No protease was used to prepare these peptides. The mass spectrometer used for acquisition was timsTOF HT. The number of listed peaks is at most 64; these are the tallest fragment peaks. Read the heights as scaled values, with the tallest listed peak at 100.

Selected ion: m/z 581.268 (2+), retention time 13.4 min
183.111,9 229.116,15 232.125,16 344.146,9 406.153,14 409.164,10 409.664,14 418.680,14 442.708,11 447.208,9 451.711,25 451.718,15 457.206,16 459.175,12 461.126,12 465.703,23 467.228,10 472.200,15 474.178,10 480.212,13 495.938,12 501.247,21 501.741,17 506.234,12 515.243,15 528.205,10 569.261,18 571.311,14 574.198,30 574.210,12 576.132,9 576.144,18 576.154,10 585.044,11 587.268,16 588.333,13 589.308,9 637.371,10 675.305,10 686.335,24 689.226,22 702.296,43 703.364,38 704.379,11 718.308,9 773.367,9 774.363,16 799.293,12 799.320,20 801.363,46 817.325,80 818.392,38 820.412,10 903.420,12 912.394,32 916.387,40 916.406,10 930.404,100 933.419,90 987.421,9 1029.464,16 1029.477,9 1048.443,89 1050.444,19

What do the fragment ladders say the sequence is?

The precursor, m/z 581.268 with charge state 2+, has neutral mass 1160.521 Da.

y ladder (C-terminus first), start = water + proton (19.018):
y? 232.125: +213.107 = a gap consistent with G + R, or N + V
y? 588.333: +356.208 = an unresolved gap
y? 703.364: +115.031 = D
y? 818.392: +115.028 = D
y? 933.419: +115.027 = D
y? 1048.443: +115.024 = D
Last y -> MH+ (whole peptide): 113.09 = L/I

For the b series, read from the N-terminus and start from a proton (1.007):
b2 229.116: +228.109 = a gap consistent with D + L/I, or E + V, or M + P
b3 344.146: +115.030 = D
b4 459.175: +115.029 = D
b5 574.198: +115.023 = D
b6 689.226: +115.028 = D
b7 817.325: +128.099 = K
b8 930.404: +113.079 = L/I
b9 1029.477: +99.073 = V
Mass difference, last b ion to MH+ minus H2O: 114.04 = a mass that would fit N, or G + G

So far the sequence reads LDDDDDKLV<114.04>, with masses in place of the unread parts. L stands for leucine or isoleucine, which have the same mass.

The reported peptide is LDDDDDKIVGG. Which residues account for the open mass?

The gap of 114.04 is GG, calculated 114.043.
Calculated mass 1160.520 Da; observed 1160.521 Da.

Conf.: 0.99
Fragment assignments:
y3: 232.13
y6: 588.33
y7: 703.36
y8: 818.39
y9: 933.42
y10: 1048.44
b2: 229.12
b3: 344.15
b4: 459.18
b5: 574.20
b6: 689.23
b7: 817.33
b7++: 409.16
b8: 930.40
b8++: 465.70
b9: 1029.48
b9++: 515.24
y6-NH3: 571.31
y7-NH3: 686.34
y8-NH3: 801.36
y9-NH3: 916.39
b7-H2O: 799.32
b8-H2O: 912.39
b9-H2O++: 506.23